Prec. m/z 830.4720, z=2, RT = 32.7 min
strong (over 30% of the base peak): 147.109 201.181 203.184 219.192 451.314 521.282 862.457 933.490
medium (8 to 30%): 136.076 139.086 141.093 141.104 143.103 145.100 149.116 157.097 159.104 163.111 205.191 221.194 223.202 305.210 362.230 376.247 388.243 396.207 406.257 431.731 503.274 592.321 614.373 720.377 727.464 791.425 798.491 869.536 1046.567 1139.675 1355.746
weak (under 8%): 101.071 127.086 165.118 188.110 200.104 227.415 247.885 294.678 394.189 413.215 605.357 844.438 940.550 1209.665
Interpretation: [iTRAQ8plex]-TN[Deamidated]AQAAALYK[iTRAQ8plex] 99%
Chemical formula: C60[13C]14H122N18[15N]2O22
Monoisotopic mass: 1658.9453 Da
Stretches of unproven order: none
Peak annotations:
* 101.07 = imm. Q
* 136.08 = imm. Y
* 200.10 = int AQ
* 305.21 = whole tag
* 406.26 = b1
* 451.31 = y1
* 503.27 = b2-H2O
* 521.28 = b2
* 592.32 = b3
* 614.37 = y2
* 720.38 = b4
* 727.46 = y3
* 791.43 = b5
* 798.49 = y4
* 844.44 = b6-H2O
* 862.46 = b6
* 869.54 = y5
* 933.49 = b7
* 1046.57 = b8
* 1139.68 = y8
* 1209.67 = b9

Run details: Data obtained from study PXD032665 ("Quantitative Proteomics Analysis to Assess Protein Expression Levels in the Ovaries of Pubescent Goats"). The sample was prepared from Capra hircus. Sample details: strain: Anhui white goat; material: ovary; itraq mix: prepubertal and pubertal ovaries. Cleaved with trypsin. The instrument used was Q Exactive HF.